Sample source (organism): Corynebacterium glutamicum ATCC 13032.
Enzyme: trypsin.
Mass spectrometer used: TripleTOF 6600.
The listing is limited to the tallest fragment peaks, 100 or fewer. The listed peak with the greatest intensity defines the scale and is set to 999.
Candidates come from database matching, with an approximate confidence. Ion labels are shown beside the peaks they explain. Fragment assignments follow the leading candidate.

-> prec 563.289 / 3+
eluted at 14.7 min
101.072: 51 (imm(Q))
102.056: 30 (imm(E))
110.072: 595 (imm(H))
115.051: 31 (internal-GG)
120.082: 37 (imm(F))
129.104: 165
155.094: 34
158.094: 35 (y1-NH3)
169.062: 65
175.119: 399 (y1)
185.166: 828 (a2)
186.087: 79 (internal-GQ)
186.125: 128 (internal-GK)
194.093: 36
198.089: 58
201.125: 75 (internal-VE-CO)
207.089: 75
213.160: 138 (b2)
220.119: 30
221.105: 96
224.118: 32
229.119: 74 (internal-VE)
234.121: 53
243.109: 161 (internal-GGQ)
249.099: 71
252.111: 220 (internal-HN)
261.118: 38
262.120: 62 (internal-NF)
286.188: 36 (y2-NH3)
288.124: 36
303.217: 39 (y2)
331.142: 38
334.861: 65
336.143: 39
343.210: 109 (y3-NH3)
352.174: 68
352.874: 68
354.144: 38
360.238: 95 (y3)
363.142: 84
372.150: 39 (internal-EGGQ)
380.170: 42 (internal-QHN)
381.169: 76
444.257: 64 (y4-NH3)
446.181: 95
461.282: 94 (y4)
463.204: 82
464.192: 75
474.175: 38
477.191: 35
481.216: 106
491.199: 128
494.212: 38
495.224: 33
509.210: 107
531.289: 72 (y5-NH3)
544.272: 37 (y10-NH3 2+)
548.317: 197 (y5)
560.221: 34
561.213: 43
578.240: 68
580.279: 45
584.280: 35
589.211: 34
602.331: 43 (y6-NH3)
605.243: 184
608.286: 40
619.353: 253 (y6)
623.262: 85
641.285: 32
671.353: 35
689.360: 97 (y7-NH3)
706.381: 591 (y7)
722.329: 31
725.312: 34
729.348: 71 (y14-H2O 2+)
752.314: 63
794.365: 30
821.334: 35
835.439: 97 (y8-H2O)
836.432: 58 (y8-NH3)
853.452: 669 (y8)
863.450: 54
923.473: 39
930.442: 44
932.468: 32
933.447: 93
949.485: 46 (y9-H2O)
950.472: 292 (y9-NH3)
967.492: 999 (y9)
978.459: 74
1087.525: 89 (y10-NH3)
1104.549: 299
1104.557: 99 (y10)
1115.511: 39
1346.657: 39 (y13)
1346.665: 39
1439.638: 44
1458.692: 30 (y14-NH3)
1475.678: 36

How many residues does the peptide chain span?
16 residues.

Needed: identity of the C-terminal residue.
It is arginine (R).

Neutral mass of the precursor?
1686.845 Da, found by subtracting 1.00728 from the m/z and multiplying the difference by 3.

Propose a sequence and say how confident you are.
IVEGGQHNFSASTGKR
Estimated probability: 99%

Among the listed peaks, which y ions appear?
y1, y2, y3, y4, y5, y6, y7, y8, y9, y10 and y13.

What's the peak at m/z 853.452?
The annotation at m/z 853.452 is y8, which stands for the last 8 residues (FSASTGKR), charge 1+.

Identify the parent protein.
Trehalose import ATP-binding protein SugC (Cgl2463, Q8NMV1), residues 359 to 374.

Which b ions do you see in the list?
b2.